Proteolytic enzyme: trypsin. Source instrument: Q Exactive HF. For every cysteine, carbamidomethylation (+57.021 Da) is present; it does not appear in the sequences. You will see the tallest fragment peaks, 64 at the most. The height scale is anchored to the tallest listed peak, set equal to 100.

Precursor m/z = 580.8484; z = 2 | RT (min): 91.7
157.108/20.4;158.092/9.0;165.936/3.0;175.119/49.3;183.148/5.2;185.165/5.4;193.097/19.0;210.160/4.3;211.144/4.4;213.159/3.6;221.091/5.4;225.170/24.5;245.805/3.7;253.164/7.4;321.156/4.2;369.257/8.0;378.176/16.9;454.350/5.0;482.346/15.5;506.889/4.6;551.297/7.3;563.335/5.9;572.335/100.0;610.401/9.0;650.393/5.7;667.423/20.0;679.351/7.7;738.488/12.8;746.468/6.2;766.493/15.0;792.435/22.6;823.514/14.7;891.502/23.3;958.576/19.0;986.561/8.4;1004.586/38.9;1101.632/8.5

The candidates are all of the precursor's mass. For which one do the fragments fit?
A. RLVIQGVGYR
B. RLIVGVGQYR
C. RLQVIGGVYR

A, sequence RLVIQGVGYR. Compare the matched b and y ions: 12 for A, 7 for B and 8 for C.

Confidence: confident, 99%
Peak annotations:
175.119: y1
551.297: y5
679.351: y6
792.435: y7
891.502: y8
1004.586: y9
369.257: b3
482.346: b4
610.401: b5
667.423: b6
766.493: b7
823.514: b8
157.108: y1-18
158.092: y1-17
321.156: y2-17
378.176: y3-17
253.164: b2-17
650.393: b6-17
454.350: a4
572.335: precursor-17^2
185.165: internal LV-28
193.097: internal GY-28
213.159: internal LV
221.091: internal GY